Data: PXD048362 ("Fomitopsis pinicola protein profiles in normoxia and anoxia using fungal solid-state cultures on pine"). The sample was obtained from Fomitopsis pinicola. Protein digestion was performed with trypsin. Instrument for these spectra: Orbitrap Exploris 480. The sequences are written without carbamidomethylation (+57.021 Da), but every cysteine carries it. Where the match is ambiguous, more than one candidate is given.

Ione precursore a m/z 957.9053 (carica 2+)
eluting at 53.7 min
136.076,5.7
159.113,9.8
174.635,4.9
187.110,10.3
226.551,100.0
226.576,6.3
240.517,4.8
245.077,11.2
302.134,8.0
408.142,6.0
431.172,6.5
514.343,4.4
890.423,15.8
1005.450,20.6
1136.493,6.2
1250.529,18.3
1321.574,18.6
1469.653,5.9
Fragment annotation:
* 890.423 = y8
* 1005.450 = y9
* 1136.493 = y10
* 1250.529 = y11
* 1321.574 = y12
* 187.110 = b2
* 302.134 = b3
* 431.172 = b4
* 159.113 = a2
* 245.077 = DE internal
* 408.142 = DEY internal
* 136.076 = imm. Y
Candidates, best first: {"SVDEYANMDAEDESLAR": "very strong"}
Mods: none; Chemical formula: C77H119N21O34S; Monoisotopic mass: 1913.7949 Da; Mass error: +0.6 ppm; Cleavages seen: 8 of 16; Protein match: Rho GDP-dissociation inhibitor (FOMPIDRAFT_1022692, S8EHP0); Position in protein: 24-40; Measured neutral mass: 1913.796 Da; Residues whose order the peaks leave open: S1-V2, A10-R17